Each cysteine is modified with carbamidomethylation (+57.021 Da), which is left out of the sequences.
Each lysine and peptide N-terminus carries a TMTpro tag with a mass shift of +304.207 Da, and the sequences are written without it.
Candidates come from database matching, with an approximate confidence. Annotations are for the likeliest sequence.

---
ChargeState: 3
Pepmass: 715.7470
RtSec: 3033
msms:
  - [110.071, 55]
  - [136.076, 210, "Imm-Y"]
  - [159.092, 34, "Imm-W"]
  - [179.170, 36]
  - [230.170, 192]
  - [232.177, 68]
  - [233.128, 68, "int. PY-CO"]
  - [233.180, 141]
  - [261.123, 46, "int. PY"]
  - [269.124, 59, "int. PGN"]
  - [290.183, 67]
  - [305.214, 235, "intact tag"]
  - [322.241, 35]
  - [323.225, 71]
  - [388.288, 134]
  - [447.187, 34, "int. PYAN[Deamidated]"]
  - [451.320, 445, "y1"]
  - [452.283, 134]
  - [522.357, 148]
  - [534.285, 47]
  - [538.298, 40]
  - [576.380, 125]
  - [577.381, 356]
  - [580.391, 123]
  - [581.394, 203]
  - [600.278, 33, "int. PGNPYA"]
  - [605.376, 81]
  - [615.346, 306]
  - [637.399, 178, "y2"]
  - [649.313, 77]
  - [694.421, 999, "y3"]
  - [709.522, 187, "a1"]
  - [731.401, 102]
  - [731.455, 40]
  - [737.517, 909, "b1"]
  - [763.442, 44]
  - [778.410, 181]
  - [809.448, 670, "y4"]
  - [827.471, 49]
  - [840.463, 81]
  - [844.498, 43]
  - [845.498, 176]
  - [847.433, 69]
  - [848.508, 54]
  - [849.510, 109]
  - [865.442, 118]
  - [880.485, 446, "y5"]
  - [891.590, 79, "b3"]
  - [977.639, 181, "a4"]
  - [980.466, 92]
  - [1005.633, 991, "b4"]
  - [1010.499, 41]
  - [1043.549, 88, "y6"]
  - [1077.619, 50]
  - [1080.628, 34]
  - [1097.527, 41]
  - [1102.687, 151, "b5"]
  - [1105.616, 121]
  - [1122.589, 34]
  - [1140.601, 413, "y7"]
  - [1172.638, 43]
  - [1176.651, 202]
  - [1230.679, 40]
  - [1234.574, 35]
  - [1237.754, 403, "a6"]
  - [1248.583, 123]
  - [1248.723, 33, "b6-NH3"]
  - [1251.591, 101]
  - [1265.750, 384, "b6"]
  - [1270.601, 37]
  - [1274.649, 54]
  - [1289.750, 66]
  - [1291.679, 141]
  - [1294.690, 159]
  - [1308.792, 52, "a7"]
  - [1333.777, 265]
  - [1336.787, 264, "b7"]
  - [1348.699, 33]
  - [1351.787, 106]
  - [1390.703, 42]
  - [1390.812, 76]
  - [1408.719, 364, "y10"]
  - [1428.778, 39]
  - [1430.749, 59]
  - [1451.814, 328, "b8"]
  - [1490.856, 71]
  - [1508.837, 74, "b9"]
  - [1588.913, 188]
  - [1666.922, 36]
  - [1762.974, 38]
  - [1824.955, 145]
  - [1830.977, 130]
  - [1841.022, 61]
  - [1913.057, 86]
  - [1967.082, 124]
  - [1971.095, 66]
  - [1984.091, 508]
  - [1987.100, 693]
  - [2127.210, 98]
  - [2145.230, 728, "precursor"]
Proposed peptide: KPGNPYAN[Deamidated]GWK
Posterior probability: 99%
Mods: deamidation on N8
Molecular formula: C81[13C]21H156N18[15N]6O25
Calculated monoisotopic mass: 2144.2200 Da
Error: -0.4 ppm
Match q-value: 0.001
Organism: Rattus norvegicus
Measured neutral mass: 2144.219 Da

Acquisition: Sample organism: Rattus norvegicus. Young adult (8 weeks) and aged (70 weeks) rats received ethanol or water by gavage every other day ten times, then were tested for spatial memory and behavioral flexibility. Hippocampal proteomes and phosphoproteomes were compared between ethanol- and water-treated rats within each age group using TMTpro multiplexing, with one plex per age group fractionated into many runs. The sample: material: hippocampus; time: aged (70 weeks old at start); tmt mix: ethanol gavage and water gavage rats; fraction: 14. Peptides were generated by digestion with trypsin. Mass spectrometer used: Q Exactive HF.